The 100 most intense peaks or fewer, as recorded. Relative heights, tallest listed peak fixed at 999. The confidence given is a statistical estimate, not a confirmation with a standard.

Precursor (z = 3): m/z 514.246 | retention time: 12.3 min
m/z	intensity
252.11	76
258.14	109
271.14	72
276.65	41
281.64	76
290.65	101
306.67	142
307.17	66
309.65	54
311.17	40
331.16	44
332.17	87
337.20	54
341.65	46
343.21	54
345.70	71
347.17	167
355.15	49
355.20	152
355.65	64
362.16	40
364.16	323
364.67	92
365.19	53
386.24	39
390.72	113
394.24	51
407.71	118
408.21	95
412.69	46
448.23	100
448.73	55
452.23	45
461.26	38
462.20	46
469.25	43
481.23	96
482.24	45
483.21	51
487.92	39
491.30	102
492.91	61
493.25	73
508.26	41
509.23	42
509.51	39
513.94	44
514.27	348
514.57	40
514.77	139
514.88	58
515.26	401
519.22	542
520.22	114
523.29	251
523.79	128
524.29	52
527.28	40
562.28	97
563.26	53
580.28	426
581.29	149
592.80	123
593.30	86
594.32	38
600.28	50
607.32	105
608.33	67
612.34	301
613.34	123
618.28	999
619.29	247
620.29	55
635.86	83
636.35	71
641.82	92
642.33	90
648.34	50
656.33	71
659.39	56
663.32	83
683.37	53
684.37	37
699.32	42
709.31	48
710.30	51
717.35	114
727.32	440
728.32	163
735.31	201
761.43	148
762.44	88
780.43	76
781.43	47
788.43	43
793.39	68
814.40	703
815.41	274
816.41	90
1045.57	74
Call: GHGISQM(ox)PVVGDDGR - very strong, 99%
Molecular formula: C62H101N21O23S
Calculated monoisotopic mass: 1539.7100 Da
Matched intensity: 53%
Cleavages seen: 9 of 14
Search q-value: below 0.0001
Taxon: Myxococcus xanthus
Order taken from the database: G1-G3, G11-D12, D13-R15
Peak annotations: {"252.11": "b3", "258.14": "internal GIS", "281.64": "b6-H2O++", "290.65": "b6++", "309.65": "y6++", "337.20": "a4", "347.17": "y3", "355.15": "b7-H2O++", "355.65": "b7-NH3++", "364.16": "b7++", "364.67": "b7++ isotope", "365.19": "b4", "407.71": "y8++", "408.21": "y8++ isotope", "412.69": "b8++", "452.23": "b5", "492.91": "parent-CH4SO+++", "493.25": "parent-CH4SO+++ isotope", "519.22": "y5", "520.22": "y5 isotope", "562.28": "b6-H2O", "563.26": "b6-NH3", "580.28": "b6", "581.29": "b6 isotope", "600.28": "y6-H2O", "618.28": "y6", "619.29": "y6 isotope", "620.29": "y6 2nd isotope", "663.32": "b7-CH4SO", "709.31": "b7-H2O", "710.30": "b7-NH3", "717.35": "y7", "727.32": "b7", "728.32": "b7 isotope", "814.40": "y8", "815.41": "y8 isotope", "816.41": "y8 2nd isotope"}

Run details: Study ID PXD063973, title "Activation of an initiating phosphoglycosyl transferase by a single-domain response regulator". The specimen is from Myxococcus xanthus DK 1622. Sample details: strain: DK1622 background; material: cells. The peptides result from digestion with trypsin. Spectra were recorded on Orbitrap Exploris 480 using HCD fragmentation.